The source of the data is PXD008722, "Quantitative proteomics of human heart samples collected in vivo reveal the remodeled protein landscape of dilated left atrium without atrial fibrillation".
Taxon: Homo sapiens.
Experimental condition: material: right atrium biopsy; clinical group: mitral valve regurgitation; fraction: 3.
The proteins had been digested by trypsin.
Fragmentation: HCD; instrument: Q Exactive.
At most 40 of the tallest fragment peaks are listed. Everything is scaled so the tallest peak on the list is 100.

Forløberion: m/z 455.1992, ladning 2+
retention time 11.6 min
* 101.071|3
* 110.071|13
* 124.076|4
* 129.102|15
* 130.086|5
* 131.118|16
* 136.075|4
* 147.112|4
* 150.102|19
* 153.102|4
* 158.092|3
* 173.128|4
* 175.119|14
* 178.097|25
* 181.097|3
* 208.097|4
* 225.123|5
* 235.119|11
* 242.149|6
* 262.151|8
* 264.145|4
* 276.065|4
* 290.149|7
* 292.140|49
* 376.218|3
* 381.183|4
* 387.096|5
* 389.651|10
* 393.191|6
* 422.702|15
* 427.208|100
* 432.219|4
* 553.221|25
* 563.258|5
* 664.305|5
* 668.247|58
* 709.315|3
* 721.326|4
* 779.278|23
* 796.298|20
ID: LQDC[+57.0215]MSR (99%)
Mods: carbamidomethylation on C4
Error: -0.6 ppm
Observed mass: 908.384 Da
Explained peaks: y1+ +R = 175.119, y2+ +S = 262.151, y3+ +M = 393.191, y4+ +C[+57.0215] = 553.221, y5+ +D = 668.247, y6+ +Q = 796.298, b2+ +LQ = 242.149, y1-NH3+ = 158.092, y6-NH3+ = 779.278, y6-H2O++ = 389.651, b2-NH3+ = 225.123, imm Q = 101.071